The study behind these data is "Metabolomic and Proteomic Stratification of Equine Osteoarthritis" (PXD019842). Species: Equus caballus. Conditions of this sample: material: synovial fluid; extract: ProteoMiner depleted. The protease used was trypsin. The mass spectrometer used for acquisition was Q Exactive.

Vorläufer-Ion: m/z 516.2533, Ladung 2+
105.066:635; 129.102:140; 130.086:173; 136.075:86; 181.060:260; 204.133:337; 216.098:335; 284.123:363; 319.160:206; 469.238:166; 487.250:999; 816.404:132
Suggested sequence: SQDTIPADGK
Certainty: 0.90
Elemental formula: C42H70N12O18
Theoretical neutral mass: 1030.4931 Da
Precursor mass error: -1.0 ppm
Intensity explained: 74%
Protein: Calpastatin (CAST, A0A3Q2LD09)
Protein's organism: Equus caballus
Neutral mass: 1030.492 Da
Interpreted peaks:
105.066:635 = ?; 129.102:140 = y1-H2O; 130.086:173 = y1-NH3; 136.075:86 = ?; 181.060:260 = ?; 204.133:337 = y2; 216.098:335 = b2; 284.123:363 = internal PAD; 319.160:206 = y3; 469.238:166 = y5-H2O; 487.250:999 = y5; 816.404:132 = y8